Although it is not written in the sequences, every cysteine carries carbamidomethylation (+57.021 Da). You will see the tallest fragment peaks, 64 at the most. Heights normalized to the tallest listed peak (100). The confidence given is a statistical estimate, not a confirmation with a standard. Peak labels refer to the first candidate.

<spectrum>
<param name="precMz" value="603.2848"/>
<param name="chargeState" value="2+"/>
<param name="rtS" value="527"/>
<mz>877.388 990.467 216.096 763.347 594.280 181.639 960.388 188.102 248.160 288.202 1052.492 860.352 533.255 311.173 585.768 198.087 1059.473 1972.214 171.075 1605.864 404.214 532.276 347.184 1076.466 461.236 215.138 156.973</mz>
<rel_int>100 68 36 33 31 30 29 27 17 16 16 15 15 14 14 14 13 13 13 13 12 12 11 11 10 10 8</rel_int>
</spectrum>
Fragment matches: 404.214 y4, 533.255 y5 +E, 763.347 y7 +TE, 877.388 y8 +N, 990.467 y9 +I, 216.096 b2 +NT, 198.087 b2-H2O, 311.173 b3-H2O, 188.102 a2, 594.280 precursor-H2O^2+, 215.138 int. TI
Best candidate: NTINTEEGAEK
ID confidence: 0.99
Also possible: n/a
Modified residues: none
Formula: C48H80N14O22
Theoretical neutral mass: 1204.5572 Da
Bond coverage: 5 of 10
Protein's organism: Saccharomyces cerevisiae
Precursor neutral mass: 1204.555 Da
Cleavage: one end was not made by the enzyme
Order taken from the database: N1-T2, T5-E6, G8-K11

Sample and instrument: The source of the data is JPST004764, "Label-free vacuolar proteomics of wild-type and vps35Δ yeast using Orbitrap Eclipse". The sample analysed here came from Saccharomyces cerevisiae. Conditions of this sample: strain: BY4741; material: isolated vacuoles; genotype: vps35 deletion; time: stationary phase. The protease used was trypsin. These are HCD spectra acquired on Orbitrap Eclipse.